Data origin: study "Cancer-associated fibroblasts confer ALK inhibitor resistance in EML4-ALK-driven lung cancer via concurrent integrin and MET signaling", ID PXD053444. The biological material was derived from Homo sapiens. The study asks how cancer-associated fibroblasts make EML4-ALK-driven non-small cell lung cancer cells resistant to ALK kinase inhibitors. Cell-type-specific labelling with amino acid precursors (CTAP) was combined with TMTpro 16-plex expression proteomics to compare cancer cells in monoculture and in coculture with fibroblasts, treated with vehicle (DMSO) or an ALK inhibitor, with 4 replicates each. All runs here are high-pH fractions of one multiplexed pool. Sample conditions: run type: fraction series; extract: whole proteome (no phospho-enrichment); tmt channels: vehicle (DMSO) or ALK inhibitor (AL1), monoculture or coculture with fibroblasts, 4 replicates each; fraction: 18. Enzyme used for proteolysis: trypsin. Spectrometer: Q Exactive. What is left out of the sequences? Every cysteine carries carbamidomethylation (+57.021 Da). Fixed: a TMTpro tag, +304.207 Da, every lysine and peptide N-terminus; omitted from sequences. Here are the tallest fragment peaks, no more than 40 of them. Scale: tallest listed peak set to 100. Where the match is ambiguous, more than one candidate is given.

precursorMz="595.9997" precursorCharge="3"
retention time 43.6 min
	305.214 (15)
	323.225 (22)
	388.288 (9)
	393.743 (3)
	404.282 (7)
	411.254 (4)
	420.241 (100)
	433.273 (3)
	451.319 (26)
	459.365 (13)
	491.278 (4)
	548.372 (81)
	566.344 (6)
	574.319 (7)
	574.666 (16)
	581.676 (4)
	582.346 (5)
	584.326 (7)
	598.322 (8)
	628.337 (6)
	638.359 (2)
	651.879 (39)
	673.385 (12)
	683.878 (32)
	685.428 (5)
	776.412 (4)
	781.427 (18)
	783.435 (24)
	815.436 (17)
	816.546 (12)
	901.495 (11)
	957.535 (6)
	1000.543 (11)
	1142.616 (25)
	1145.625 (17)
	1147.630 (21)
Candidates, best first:
* DPGVLDRMM[+15.9949]K [toss-up]
* DPGVLDRM[+15.9949]MK [toss-up]
Measured neutral mass: 1784.977 Da
Matched peaks under the best match:
intact tag	305.214
b1	420.241
y1	451.319
b3	574.319
precursor-64(3+)	574.666
y7-17(2+)	598.322
int PGVLDR	638.359
y9-64(2+)	651.879
b4	673.385
y9(2+)	683.878
b6	901.495